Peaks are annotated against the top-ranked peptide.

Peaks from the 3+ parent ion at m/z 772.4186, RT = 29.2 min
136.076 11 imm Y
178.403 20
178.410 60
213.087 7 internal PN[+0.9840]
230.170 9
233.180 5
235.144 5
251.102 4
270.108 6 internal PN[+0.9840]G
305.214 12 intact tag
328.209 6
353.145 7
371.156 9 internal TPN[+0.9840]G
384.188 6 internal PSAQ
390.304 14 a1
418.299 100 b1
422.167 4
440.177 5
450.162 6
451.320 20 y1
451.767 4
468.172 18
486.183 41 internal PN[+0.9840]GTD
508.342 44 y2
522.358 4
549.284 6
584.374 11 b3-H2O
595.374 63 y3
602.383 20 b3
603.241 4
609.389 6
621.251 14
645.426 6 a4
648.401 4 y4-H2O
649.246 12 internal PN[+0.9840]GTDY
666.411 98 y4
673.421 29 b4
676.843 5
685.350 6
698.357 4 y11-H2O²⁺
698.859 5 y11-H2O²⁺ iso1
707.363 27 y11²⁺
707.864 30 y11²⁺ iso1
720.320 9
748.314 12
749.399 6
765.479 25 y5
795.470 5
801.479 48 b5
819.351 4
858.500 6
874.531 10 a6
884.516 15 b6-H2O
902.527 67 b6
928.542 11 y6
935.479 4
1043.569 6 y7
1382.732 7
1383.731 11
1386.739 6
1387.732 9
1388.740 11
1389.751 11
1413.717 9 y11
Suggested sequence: [+304.2071]-LPSAQTPN[+0.9840]GTDYVASGK[+304.2071] (confidence 0.95)
Mods: a TMTpro tag on the N-terminus, deamidation on N8 and a TMTpro tag on K17 | Monoisotopic mass: 2314.2302 Da | Mass error: +1.6 ppm | Share of listed intensity explained: 72% | Bond coverage: 12 of 16 | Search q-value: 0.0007 | Source protein: Protein PRRC2C (PRRC2C, Q9Y520) | Position in protein: 1960-1976 | Taxon: Homo sapiens | Observed mass: 2314.234 Da | Residues whose order the peaks leave open: P2-S3, P7-T10

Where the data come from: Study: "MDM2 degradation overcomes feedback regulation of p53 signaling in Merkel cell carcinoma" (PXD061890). The sample was obtained from Homo sapiens. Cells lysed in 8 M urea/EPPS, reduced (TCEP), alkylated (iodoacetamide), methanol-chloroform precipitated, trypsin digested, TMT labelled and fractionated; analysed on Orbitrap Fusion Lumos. Cleavage enzyme: trypsin. Instrument used: Orbitrap Fusion Lumos. Fragmentation used: HCD.